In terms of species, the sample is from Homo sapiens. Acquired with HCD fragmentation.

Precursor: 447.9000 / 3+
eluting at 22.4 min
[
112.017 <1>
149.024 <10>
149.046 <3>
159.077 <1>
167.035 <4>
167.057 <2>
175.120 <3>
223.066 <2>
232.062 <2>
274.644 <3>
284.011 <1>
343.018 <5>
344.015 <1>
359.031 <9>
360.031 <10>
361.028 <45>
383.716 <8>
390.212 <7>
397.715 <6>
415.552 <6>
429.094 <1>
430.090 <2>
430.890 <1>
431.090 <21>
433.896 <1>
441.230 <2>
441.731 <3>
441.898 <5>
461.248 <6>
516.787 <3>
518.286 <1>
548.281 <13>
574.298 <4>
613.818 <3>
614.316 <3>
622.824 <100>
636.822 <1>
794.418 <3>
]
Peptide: PPDRGTGLSASQR [0.90]
Calculated monoisotopic mass: 1340.6797 Da
Mass error: -1.1 ppm
Backbone bonds with an ion: 7 of 12
Protein match: Break repair meiotic recombinase recruitment factor 1 (BRME1, Q0VDD7)
Observed mass: 1340.678 Da
Stretches of unproven order: R4-L8, S11-Q12
Fragment ions: 622.824 y12++, 548.281 y5+, 390.212 y3+, 415.552 y12+++, 397.715 b8++, 461.248 y4+, 441.898 parent-H2O+++, 574.298 y11++, 614.316 y12-NH3++, 175.120 y1+, 516.787 y10++, 613.818 y12-H2O++, 274.644 y5++, 794.418 b8+, 441.731 b9++ 13C, 441.230 b9++, 159.077 int(GT)